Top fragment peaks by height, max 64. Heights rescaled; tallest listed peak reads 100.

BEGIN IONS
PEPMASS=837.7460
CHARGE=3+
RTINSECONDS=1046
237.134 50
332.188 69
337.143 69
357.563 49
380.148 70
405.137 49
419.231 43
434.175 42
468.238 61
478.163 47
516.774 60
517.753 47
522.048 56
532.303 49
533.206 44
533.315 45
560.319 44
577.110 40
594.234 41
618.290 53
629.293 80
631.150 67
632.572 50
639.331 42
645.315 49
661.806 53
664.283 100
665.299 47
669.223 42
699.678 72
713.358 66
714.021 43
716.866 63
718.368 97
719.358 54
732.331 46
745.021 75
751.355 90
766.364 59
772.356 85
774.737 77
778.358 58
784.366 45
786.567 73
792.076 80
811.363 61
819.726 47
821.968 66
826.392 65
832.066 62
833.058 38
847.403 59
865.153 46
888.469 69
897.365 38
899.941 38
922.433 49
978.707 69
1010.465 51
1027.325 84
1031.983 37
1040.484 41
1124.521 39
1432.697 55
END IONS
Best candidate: VVHVYDHNDGVSTGEVRDISANK (confidence 80%)
Observed mass: 2510.216 Da
Interpreted peaks: [(332.188, "y3+"), (419.231, "y4+"), (532.303, "y5+"), (618.290, "b11++"), (661.806, "b12++"), (713.358, "b6+"), (716.866, "y14++"), (732.331, "b14-NH3++"), (832.066, "p-NH3+++"), (899.941, "y17++")]

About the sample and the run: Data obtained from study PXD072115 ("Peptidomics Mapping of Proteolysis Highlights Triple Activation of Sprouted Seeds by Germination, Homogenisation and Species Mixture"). The mass spectrometer was timsTOF Pro.